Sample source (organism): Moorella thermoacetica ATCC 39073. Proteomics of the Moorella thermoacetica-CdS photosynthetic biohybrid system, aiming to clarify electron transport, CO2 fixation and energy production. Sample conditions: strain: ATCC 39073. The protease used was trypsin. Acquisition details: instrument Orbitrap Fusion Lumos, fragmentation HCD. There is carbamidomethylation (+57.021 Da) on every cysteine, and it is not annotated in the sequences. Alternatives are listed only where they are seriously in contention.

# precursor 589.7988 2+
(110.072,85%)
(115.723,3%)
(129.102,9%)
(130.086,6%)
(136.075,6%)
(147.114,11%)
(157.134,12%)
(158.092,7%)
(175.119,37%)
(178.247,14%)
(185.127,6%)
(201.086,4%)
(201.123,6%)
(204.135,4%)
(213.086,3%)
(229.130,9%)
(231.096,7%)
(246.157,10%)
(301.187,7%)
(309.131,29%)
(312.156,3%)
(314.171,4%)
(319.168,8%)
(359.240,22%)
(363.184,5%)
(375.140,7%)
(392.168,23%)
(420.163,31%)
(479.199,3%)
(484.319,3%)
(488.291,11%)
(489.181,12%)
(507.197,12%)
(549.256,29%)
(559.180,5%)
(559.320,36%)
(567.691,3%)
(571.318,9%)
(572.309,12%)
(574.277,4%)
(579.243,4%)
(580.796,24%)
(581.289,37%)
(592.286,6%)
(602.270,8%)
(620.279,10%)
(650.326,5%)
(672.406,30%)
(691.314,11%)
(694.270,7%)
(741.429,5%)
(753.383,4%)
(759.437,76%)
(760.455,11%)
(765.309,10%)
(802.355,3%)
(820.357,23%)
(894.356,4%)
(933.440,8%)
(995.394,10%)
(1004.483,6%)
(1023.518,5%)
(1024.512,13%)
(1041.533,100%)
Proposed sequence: HD[Dehydrated]GQSLAEIAR 0.85
PTMs: dehydration on D2; Chemical formula: C49H79N17O17; Matched intensity: 73%; Bonds covered: 8 of 10; Precursor neutral mass: 1177.583 Da
Matched peaks: y10 at 1041.533, imm(H) at 110.072, y7 at 759.437, precursor-NH3²⁺ at 581.289, y1 at 175.119, y5 at 559.320, b4 at 420.163, y6 at 672.406, precursor-H2O²⁺ at 580.796, b8 at 820.357, a4 at 392.168, y3 at 359.240, y10-NH3 at 1024.512, b5 at 507.197, b5-H2O at 489.181, internal-LA-CO at 157.134, b7 at 691.314, b6 at 620.279, y2 at 246.157, y2-NH3 at 229.130, b6-H2O at 602.270, b9 at 933.440, y1-NH3 at 158.092, internal-LA at 185.127, a6 at 592.286, b10 at 1004.483, internal-SL at 201.123, y10-H2O at 1023.518, y7-H2O at 741.429, internal-LAE at 314.171, internal-AE at 201.086, a5 at 479.199, b8-H2O at 802.355